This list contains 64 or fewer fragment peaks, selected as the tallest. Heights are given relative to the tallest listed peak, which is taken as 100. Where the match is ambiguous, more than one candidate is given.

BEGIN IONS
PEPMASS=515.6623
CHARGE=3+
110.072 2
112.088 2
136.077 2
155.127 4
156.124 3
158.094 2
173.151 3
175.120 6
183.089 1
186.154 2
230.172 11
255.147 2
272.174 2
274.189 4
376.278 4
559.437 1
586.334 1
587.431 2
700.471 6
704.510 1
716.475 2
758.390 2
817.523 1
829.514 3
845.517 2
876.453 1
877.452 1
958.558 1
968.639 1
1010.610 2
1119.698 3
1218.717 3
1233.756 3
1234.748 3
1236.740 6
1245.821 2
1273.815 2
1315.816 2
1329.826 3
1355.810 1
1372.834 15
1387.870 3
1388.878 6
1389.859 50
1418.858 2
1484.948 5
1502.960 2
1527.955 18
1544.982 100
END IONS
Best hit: [TMT6plex]-K[TMT6plex]EEAK[TMT6plex]PR (highly likely)
Modifications: a TMT 6/10/11-plex tag on the N-terminus, a TMT 6/10/11-plex tag on K1 and a TMT 6/10/11-plex tag on K5
Monoisotopic mass: 1543.9655 Da
Precursor error: -0.3 ppm
Matched intensity: 48%
Source protein: Ribonuclease E (cafA2, Q0K8K8)
Species: Cupriavidus necator
Measured neutral mass: 1543.965 Da
Residues the ladder does not order: A4-K5
Assigned peaks: 112.088 (R-NH3 immonium), 158.094 (y1-NH3), 175.120 (y1), 230.172 (cleaved tag), 255.147 (y2-NH3), 272.174 (y2), 559.437 (a1), 587.431 (b1), 700.471 (y4), 716.475 (b2), 817.523 (a3), 829.514 (y5), 845.517 (b3), 958.558 (y6), 1245.821 (a5), 1273.815 (b5), 1544.982 (precursor)

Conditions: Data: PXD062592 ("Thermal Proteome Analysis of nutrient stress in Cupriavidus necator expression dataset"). The sample originates from Cupriavidus necator H16. The sample: strain: H16; material: cells. Proteolytic enzyme: trypsin. Instrument used: Q Exactive. Where isotope peaks gave a fragment's charge, it was converted to its singly charged m/z.